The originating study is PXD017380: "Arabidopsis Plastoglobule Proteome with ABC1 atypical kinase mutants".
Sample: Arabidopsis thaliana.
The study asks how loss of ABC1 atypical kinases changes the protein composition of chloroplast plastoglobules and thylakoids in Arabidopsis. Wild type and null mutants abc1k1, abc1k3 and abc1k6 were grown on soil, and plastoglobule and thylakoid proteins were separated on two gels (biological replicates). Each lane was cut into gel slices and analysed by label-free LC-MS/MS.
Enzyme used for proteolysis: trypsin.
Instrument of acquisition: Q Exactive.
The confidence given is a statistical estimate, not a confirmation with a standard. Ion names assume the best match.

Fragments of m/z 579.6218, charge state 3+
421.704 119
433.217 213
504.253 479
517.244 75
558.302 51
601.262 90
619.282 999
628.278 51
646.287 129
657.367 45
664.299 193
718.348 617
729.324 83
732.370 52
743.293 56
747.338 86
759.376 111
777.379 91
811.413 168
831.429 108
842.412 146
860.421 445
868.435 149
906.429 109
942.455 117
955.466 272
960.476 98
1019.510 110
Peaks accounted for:
mz,ion
433.217,y4
504.253,y5
517.244,b5-H2O
601.262,y6-H2O
619.282,y6
646.287,b6-H2O
664.299,b6
718.348,y7
759.376,b7-H2O
777.379,b7
831.429,y8
906.429,b8
942.455,y9-H2O
960.476,y9
1019.510,b9
ID: EKGGYEIT(+27.99)IVDASNGR
Confidence: low
Alternative assignments: none close